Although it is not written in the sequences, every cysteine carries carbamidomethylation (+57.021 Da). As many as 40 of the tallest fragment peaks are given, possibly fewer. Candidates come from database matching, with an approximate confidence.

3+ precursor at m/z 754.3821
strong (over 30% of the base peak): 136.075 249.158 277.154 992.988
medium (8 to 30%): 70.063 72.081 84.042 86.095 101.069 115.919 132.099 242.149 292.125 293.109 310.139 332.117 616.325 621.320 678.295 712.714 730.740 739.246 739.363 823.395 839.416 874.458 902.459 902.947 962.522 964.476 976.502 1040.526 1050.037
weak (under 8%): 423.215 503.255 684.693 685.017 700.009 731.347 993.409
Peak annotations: y2+ +QY = 310.139, y5+ +PTI = 621.320, y17++ = 964.476, y18++ +G = 992.988, b2+ +YL = 277.154, b18++ = 976.502, b19++ +Q = 1040.526, y2-NH3+ = 293.109, a2+ = 249.158, int. IQ = 242.149, imm. P = 70.063, imm. L/I = 86.095, imm. Q = 101.069, imm. Y = 136.075
Sequence: YLGGDSFTLADLHHLPTIQY
ID confidence: 0.90
Modified residues: none | Formula: C105H153N25O31 | Monoisotopic mass: 2260.1164 Da | Precursor mass error: +3.6 ppm | Bonds covered: 5 of 19 | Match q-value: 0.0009 | From protein: glutathione transferase (L484_009075, W9QWQ9) | Measured neutral mass: 2260.124 Da | Residues the ladder does not order: Y1-L2, G4-L15, P16-I18

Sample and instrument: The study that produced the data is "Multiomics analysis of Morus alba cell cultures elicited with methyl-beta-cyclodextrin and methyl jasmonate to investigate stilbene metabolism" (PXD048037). The sample originates from Morus alba. Digested with trypsin. Setup: 6550 iFunnel Q-TOF LC/MS, CID.